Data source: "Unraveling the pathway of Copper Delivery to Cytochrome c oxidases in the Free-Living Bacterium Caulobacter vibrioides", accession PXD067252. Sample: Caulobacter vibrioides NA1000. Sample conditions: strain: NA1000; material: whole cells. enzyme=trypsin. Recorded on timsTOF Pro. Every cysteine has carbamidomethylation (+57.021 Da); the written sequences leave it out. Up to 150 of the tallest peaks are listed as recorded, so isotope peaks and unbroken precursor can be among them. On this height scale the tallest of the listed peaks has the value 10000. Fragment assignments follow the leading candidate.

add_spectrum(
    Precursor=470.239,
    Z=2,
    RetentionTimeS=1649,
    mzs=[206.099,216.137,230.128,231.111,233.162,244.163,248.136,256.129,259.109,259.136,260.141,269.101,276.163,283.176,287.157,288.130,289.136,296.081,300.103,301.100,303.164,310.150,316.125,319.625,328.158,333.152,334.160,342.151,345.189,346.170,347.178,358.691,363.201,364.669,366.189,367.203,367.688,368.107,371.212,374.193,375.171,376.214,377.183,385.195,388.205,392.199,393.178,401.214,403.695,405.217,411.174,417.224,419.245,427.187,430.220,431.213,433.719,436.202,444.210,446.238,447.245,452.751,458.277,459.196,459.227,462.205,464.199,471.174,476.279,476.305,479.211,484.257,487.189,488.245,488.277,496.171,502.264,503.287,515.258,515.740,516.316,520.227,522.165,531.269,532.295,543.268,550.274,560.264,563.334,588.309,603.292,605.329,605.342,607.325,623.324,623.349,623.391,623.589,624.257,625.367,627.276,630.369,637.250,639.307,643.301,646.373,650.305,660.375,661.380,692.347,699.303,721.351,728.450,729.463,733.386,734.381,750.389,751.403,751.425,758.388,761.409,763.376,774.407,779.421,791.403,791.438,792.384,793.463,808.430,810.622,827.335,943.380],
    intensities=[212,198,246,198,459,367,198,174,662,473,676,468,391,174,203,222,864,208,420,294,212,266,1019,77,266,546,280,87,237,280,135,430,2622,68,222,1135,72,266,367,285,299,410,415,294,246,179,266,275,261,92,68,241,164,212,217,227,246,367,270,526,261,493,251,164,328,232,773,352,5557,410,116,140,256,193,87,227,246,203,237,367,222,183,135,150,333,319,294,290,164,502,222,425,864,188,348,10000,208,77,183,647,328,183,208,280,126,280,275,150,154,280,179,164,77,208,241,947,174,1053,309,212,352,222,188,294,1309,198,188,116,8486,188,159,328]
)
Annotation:
276.163 → y2
363.201 → y3
476.279 → y4
623.349 → y5
751.403 → y6
376.214 → y6 2+
808.430 → y7
464.199 → b4
259.136 → y2-NH3
345.189 → y3-H2O
346.170 → y3-NH3
458.277 → y4-H2O
230.128 → y4-NH3 2+
605.342 → y5-H2O
733.386 → y6-H2O
734.381 → y6-NH3
367.203 → y6-H2O 2+
367.688 → y6-NH3 2+
791.403 → y7-NH3
300.103 → b3-NH3
560.264 → b5-NH3
289.136 → a3
436.202 → a4
333.152 → int GQF
446.238 → int GQFL
447.245 → int GQFL isotope
Candidate peptides:
  MGQFLSTR (99%)
Modifications: none
Theoretical neutral mass: 938.4644 Da
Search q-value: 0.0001
From protein: 2-polyprenylphenol 6-hydroxylase accessory protein UbiB (ubiB, A0A0H3CCL8)
Location: 74-81
Taxon: Caulobacter vibrioides
Measured neutral mass: 938.463 Da
Order not fixed by the main ion series: T7-R8